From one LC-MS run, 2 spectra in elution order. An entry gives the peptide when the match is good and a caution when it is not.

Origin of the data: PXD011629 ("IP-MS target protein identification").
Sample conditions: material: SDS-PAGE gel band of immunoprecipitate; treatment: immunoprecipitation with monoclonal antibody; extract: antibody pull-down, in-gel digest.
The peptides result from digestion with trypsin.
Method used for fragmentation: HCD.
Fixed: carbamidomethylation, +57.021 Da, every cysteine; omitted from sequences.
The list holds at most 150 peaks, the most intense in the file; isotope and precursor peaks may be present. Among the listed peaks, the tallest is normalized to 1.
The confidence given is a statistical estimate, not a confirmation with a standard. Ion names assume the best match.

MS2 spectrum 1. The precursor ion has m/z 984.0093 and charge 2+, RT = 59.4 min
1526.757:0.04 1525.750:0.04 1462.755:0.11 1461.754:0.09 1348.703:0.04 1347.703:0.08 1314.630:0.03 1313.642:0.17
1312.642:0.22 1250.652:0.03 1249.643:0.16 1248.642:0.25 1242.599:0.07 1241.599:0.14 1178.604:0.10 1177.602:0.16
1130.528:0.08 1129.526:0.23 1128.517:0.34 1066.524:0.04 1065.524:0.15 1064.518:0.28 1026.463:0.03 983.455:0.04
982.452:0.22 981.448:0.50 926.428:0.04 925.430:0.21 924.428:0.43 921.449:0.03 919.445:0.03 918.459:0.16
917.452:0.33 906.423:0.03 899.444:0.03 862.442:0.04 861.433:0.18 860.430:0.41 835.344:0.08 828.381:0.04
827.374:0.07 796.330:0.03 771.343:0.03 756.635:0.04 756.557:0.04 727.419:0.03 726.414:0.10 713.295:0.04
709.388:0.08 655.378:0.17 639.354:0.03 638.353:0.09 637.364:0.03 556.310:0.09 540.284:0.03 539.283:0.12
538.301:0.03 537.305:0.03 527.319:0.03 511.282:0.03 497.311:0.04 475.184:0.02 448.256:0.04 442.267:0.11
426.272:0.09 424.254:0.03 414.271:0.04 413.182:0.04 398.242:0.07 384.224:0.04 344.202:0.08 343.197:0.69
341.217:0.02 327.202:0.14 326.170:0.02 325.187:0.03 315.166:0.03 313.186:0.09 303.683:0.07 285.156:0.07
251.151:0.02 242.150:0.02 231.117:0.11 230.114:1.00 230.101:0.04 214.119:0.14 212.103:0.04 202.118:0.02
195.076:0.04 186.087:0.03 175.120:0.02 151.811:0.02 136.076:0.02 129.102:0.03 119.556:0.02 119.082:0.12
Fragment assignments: y6 (827.37), y7 +P (924.43), y8 +G (981.45), y9 +F (1128.52), y10 +I (1241.60), y11 +A (1312.64), y13 +NV (1525.75), b2 +TQ (230.11), b3 +L (343.20), b4 +V (442.27), b5 +N (556.31), b6 +V (655.38), b7 +A (726.41), y1-18 (129.10), y4-64 (448.26), y5-17 (713.30), y7-64 (860.43), y8-64 (917.45), y9-64 (1064.52), y10-64 (1177.60), y11-64 (1248.64), y12-64 (1347.70), y13-64 (1461.75), b2-18 (212.10), b3-18 (325.19), b3-17 (326.17), b4-18 (424.25), b5-18 (538.30), b5-17 (539.28), b6-18 (637.36), b6-17 (638.35), b7-17 (709.39), a2 (202.12), a4 (414.27), internal VN (214.12), internal QL (242.15), internal NVA (285.16), internal VNV (313.19), internal LVN (327.20), internal QLV (341.22), internal VNVA (384.22), internal NVAI (398.24), internal PPW(+31.99) (413.18), internal LVNV (426.27), b2 iso1 (231.12), b3 iso1 (344.20), b5-17 iso1 (540.28), b6-17 iso1 (639.35), b7 iso1 (727.42), y6 iso1 (828.38), y7-64 iso1 (861.43), y7-64 iso2 (862.44), y8-64 iso1 (918.46), y7 iso1 (925.43), y7 iso2 (926.43), y8 iso1 (982.45), y8 iso2 (983.46), y9-64 iso1 (1065.52), y9-64 iso2 (1066.52), y9 iso1 (1129.53), y9 iso2 (1130.53), y10-64 iso1 (1178.60), y10 iso1 (1242.60), y11-64 iso1 (1249.64), y11-64 iso2 (1250.65), y11 iso1 (1313.64), y12-64 iso1 (1348.70), y13-64 iso1 (1462.76), y13 iso1 (1526.76)
Hits:
  TQLVNVAIFGPPW(+31.99)M(+15.99)AFK [likely]

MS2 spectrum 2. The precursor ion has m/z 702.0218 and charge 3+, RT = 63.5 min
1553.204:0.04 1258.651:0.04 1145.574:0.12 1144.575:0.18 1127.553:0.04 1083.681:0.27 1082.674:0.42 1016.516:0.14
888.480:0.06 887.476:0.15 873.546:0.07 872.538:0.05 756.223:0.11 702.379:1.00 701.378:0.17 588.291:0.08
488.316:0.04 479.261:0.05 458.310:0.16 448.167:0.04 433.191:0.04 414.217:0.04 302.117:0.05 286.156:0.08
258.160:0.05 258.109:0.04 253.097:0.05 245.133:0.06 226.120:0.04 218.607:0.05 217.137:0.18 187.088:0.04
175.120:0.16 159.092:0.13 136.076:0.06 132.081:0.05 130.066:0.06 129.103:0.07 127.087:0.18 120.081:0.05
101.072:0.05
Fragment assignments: y1 +R (175.12), y4 +EHF (588.29), y7 +SVL (887.48), y8 +E (1016.52), y9 +Q (1144.58), b2 +VW (286.16), b3 +M(+15.99) (433.19), y9-17 (1127.55), a2 (258.16), internal WNL (414.22), internal M(+15.99)WN (448.17), internal VLEH (479.26), imm(Q) (101.07), imm(F) (120.08), imm(W) (159.09), y7 iso1 (888.48), y9 iso1 (1145.57)
Hits:
  VWM(+15.99)WNLIQESVLEHFR at M+1 [probable]
Elemental formula: C98H143N25O25S
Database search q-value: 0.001